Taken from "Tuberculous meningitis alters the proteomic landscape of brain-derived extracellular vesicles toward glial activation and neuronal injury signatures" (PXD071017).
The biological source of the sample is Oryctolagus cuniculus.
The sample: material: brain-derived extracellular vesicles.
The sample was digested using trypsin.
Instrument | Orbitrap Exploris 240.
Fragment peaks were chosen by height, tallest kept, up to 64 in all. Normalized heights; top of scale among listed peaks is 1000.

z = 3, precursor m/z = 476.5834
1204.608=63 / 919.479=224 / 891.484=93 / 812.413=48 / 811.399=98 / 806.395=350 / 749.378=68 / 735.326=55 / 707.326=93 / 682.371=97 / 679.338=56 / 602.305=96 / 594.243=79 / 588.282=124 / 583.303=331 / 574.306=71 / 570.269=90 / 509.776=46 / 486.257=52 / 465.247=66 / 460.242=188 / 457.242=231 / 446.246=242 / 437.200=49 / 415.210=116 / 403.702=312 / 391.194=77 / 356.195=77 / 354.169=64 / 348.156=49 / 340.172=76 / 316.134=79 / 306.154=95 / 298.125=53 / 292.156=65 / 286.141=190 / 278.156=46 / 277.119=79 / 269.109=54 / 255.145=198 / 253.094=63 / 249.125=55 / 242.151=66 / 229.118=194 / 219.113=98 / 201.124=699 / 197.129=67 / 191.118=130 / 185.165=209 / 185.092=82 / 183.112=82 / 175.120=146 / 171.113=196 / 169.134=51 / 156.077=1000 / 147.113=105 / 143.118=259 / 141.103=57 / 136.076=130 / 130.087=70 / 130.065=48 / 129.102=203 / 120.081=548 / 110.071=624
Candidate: DLGLAFEVPAHMK [confident]
Calculated monoisotopic mass: 1426.7279 Da; Precursor error: +0.3 ppm; Cleavages seen: 8 of 12; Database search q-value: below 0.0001; From protein: ATP-dependent RNA helicase (DDX1, G1SS73); Location: 211-223; Observed mass: 1426.728 Da
Ion assignments:
1204.608=63 ? / 919.479=224 ? / 891.484=93 ? / 812.413=48 ? / 811.399=98 ? / 806.395=350 ? / 749.378=68 ? / 735.326=55 ? / 707.326=93 ? / 682.371=97 y6 / 679.338=56 ? / 602.305=96 ? / 594.243=79 ? / 588.282=124 ? / 583.303=331 y5 / 574.306=71 ? / 570.269=90 ? / 509.776=46 ? / 486.257=52 y4 / 465.247=66 ? / 460.242=188 ? / 457.242=231 ? / 446.246=242 ? / 437.200=49 int. PAHM / 415.210=116 y3 / 403.702=312 ? / 391.194=77 ? / 356.195=77 ? / 354.169=64 ? / 348.156=49 int. AFE / 340.172=76 ? / 316.134=79 ? / 306.154=95 int. PAH / 298.125=53 ? / 292.156=65 y5^2+ / 286.141=190 b3 / 278.156=46 y2 / 277.119=79 ? / 269.109=54 ? / 255.145=198 ? / 253.094=63 ? / 249.125=55 ? / 242.151=66 int. GLA / 229.118=194 b2 / 219.113=98 ? / 201.124=699 a2 / 197.129=67 ? / 191.118=130 ? / 185.165=209 ? / 185.092=82 ? / 183.112=82 ? / 175.120=146 ? / 171.113=196 ? / 169.134=51 ? / 156.077=1000 ? / 147.113=105 y1 / 143.118=259 ? / 141.103=57 ? / 136.076=130 ? / 130.087=70 y1-NH3 / 130.065=48 ? / 129.102=203 y1-H2O / 120.081=548 imm F / 110.071=624 imm H